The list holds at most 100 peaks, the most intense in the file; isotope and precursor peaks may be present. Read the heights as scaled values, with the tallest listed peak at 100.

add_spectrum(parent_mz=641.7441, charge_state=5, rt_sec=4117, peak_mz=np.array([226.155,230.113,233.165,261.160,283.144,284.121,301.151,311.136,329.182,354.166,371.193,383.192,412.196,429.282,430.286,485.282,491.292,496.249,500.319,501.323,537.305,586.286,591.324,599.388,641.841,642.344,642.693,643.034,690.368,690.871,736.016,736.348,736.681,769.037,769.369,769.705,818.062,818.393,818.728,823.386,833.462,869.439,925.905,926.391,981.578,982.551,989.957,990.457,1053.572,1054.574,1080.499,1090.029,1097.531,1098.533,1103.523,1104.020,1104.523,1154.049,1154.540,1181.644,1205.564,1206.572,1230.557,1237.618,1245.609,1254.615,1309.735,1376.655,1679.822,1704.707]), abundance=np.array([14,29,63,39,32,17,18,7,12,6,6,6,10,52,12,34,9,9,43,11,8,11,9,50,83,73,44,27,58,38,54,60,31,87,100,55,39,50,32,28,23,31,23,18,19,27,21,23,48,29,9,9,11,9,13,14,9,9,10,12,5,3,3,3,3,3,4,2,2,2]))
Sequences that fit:
1. SLQELLSAHSLSSWGAEVKAEPGEVVAPKGK	90%
Modified residues: none; Chemical formula: C142H230N38O46; Bonds covered: 8 of 30; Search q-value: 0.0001; Measured neutral mass: 3203.684 Da; Stretches of unproven order: S1-Q3, E4-W14, G15-V18, A20-E21, P22-V25, P28-K31
Peak labels:
- 429.28: y4
- 500.32: y5
- 599.39: y6
- 981.58: y10
- 491.29: y10(2+)
- 1181.64: y12
- 591.32: y12(2+)
- 1309.74: y13
- 833.46: y17(2+)
- 329.18: b3
- 869.44: b25(3+)
- 1245.61: b24-17(2+)
- 371.19: int(LQE)
- 383.19: int(PGEV)
- 430.29: y4 13C
- 501.32: y5 13C

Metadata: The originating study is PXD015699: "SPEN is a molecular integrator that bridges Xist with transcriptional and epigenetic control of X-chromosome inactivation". The material is from Mus musculus. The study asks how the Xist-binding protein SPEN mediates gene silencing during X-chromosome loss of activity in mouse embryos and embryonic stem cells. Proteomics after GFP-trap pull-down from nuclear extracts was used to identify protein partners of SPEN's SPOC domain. Conditions of this sample: material: nuclear extract; extract: GFP-trap immunoprecipitate. Proteolytic enzyme: trypsin. Fragmentation by HCD; spectra measured on Q Exactive HF-X.